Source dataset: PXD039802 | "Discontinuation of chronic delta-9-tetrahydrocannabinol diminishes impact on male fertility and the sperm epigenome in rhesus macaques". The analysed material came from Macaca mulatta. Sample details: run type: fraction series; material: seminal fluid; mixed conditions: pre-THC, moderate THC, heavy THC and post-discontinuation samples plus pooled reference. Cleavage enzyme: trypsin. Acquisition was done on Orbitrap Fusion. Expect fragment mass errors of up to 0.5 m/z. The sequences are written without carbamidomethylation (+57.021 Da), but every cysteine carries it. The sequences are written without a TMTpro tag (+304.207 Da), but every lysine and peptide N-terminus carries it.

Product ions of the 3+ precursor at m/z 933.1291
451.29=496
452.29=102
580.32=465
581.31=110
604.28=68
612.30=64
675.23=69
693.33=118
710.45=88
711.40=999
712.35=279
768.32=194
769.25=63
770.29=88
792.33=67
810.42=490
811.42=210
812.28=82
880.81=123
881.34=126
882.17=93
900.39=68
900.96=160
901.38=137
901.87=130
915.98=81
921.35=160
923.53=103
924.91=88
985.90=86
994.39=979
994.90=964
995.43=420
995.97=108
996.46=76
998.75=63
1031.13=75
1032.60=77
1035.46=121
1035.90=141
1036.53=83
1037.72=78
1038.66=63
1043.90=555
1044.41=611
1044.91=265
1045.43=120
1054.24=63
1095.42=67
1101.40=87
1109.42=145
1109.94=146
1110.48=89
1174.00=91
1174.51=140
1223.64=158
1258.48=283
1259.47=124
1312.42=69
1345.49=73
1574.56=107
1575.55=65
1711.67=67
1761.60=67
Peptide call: GYNEPDDYSTQWNLVMEK [99%]
Monoisotopic mass: 2796.3562 Da; Explained intensity: 58%; Cleavages seen: 11 of 17; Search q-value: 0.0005
Fragment ions:
y_3 711.40
b_14 2+ 994.39
b_15 2+ 1044.41
y_1 451.29
y_4 810.42
y_2 580.32
b_8 1258.48
y_3 isotope 712.35
y_4 isotope 811.42
b_4 768.32
y_7 1223.64
b_16 2+ 1109.94
b_17 2+ 1174.51
b_12 2+ 881.34
b_8 isotope 1259.47
b_15-H2O 2+ or b_15-NH3 2+ 1035.46
y_3-H2O 693.33
y_2 isotope 581.31
b_11 1574.56
y_5 923.53
y_1 isotope 452.29
y_10 2+ 770.29
b_14-H2O 2+ or b_14-NH3 2+ 985.90
b_9 1345.49
y_12-H2O 2+ 900.39
b_7 1095.42
y_4-H2O 792.33
b_11 isotope 1575.55
y_7 2+ 612.30
b_4 isotope 769.25